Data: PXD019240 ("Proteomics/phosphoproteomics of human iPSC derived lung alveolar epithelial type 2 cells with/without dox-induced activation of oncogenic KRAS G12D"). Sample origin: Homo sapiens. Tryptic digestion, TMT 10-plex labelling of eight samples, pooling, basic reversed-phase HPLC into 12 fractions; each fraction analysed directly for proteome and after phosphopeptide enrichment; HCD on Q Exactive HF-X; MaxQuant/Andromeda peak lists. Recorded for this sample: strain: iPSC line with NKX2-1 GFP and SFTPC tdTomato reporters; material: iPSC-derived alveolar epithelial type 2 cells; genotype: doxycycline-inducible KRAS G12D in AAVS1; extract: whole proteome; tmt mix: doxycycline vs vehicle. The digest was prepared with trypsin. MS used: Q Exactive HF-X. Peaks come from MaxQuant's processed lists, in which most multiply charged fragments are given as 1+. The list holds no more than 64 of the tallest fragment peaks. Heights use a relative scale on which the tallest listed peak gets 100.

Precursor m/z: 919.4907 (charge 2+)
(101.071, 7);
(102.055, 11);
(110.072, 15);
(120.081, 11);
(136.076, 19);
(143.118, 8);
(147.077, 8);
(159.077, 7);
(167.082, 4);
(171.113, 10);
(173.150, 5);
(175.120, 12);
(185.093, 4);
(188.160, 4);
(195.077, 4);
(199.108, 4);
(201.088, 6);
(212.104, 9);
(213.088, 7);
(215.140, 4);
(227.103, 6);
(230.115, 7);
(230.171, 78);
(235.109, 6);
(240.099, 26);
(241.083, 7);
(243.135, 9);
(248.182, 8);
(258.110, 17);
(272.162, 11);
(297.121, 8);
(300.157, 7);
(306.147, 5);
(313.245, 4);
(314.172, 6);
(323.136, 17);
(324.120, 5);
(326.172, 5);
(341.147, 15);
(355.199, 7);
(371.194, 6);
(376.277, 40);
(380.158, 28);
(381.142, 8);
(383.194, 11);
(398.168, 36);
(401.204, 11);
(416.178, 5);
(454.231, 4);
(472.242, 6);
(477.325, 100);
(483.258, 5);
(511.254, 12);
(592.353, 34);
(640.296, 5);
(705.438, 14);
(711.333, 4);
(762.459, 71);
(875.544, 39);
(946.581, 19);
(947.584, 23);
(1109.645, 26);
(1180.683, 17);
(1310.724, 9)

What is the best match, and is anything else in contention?
EQTGLEAYALGLDTK(+229.16)
Est. probability: 99%

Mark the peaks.
477.325,y2
230.171,cleaved tag
762.459,y5
376.277,y1
875.544,y6
398.168,b4-H2O
592.353,y3
240.099,b2-H2O
1109.645,y8
136.076,immonium Y
946.581,y7
1180.683,y9
258.110,b2
341.147,b3-H2O
705.438,y4
511.254,b5-H2O
272.162,TGL internal
102.055,a1
401.204,TGLE internal
171.113,GL internal
243.135,LE internal
143.118,GL-CO internal
300.157,GLE internal
230.115,a2
159.077,TG internal
241.083,b2-NH3
101.071,immonium Q
371.194,GLEA internal
201.088,EA internal
314.172,LEA internal
235.109,AY internal
306.147,AYA internal
416.178,b4
640.296,b6-H2O
711.333,b7-H2O
215.140,LE-CO internal